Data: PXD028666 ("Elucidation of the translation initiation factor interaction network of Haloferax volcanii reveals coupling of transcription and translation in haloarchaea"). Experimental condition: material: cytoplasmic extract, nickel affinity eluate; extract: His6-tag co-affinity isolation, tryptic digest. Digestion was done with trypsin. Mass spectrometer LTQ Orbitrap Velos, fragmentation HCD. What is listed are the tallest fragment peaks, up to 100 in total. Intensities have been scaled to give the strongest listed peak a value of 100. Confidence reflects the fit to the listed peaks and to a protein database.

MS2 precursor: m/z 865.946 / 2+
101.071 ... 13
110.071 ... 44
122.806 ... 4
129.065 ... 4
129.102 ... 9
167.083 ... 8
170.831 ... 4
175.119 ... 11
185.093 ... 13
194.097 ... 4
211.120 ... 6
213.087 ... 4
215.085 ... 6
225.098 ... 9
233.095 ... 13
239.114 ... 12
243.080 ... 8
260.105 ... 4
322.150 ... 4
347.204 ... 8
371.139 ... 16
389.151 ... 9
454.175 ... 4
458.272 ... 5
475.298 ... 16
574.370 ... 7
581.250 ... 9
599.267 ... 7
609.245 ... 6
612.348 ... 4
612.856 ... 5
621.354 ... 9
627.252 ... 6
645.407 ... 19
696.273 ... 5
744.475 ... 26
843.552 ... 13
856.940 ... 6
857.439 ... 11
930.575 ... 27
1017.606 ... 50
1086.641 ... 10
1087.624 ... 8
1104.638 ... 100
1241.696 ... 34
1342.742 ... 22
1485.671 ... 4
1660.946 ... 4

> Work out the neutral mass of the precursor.
By the relation M = (m/z − 1.00728) × 2, M is 1729.877 Da.

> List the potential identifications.
EMQTHSSSVVAVKATR 99%

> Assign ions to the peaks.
{"175.119": "y1", "347.204": "y3", "475.298": "y4", "574.370": "y5", "645.407": "y6", "744.475": "y7", "843.552": "y8", "930.575": "y9", "1017.606": "y10", "1104.638": "y11", "1241.696": "y12", "621.354": "y12^2", "1342.742": "y13", "389.151": "b3", "627.252": "b5", "458.272": "y4-17", "1086.641": "y11-18", "1087.624": "y11-17", "612.348": "y12-18^2", "243.080": "b2-18", "371.139": "b3-18", "609.245": "b5-18", "696.273": "b6-18", "233.095": "a2", "856.940": "precursor-18^2", "857.439": "precursor-17^2", "211.120": "internal-TH-28", "225.098": "internal-HS", "239.114": "internal-TH", "260.105": "internal-MQ", "101.071": "Imm-Q", "110.071": "Imm-H", "612.856": "y12-18^2 13C"}

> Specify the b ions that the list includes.
b3 and b5.

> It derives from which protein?
Translation initiation factor eIF-2B (FQA18_04565, A0A6C0UW22), residues 11 to 26; number of other genes with the same peptide: 1.